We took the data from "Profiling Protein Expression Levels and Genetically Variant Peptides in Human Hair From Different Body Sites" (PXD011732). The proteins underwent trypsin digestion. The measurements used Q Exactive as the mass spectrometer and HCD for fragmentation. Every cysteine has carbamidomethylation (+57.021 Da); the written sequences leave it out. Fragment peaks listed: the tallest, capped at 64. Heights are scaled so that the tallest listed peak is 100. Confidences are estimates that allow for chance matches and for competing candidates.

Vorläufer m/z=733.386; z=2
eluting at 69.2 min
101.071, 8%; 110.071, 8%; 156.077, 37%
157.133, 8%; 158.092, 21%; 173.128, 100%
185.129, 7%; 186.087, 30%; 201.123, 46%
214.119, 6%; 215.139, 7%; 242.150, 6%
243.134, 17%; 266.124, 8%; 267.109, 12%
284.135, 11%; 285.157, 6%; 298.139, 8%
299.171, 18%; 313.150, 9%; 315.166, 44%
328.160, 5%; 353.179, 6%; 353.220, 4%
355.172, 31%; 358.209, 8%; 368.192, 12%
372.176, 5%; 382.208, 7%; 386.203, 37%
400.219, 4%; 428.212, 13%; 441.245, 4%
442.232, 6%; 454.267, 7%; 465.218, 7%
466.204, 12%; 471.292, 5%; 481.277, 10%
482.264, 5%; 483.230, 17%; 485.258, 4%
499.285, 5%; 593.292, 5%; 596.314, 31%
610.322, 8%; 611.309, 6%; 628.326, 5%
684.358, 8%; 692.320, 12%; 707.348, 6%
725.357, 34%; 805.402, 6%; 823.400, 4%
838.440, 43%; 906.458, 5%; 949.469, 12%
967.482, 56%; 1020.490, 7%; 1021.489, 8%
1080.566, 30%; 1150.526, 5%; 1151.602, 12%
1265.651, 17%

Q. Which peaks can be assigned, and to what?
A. 156.077 y1, 284.135 y2, 355.172 y3, 483.230 y4, 596.314 y5, 725.357 y6, 838.440 y7, 967.482 y8, 1080.566 y9, 1151.602 y10, 1265.651 y11, 201.123 b2, 315.166 b3, 386.203 b4, 499.285 b5, 628.326 b6, 266.124 y2-H2O, 267.109 y2-NH3, 465.218 y4-H2O, 466.204 y4-NH3, 707.348 y6-H2O, 949.469 y8-H2O, 298.139 b3-NH3, 368.192 b4-H2O, 481.277 b5-H2O, 482.264 b5-NH3, 610.322 b6-H2O, 173.128 a2, 358.209 a4, 471.292 a5, 157.133 int(AL-CO), 158.092 int(NA-CO), 185.129 int(AL), 186.087 int(NA), 214.119 int(VN), 215.139 int(LE-CO), 242.150 int(LQ), 243.134 int(LE), 285.157 int(VNA), 299.171 int(NAL), 328.160 int(QAQ), 372.176 int(EIE), 428.212 int(NALE), 441.245 int(LQAQ), 442.232 int(ELQA), 485.258 int(LEIE), 101.071 immonium Q, 110.071 immonium H

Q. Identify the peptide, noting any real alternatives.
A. TVNALEIELQAQH [0.99]

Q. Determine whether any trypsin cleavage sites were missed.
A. It has none.

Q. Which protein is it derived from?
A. Keratin, type I cuticular Ha1 (KRT31, Q15323), residues 278 to 290; number of other genes with the same peptide: 5.

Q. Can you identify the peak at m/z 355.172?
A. m/z 355.172 is y3: the last 3 residues (AQH), charge 1+.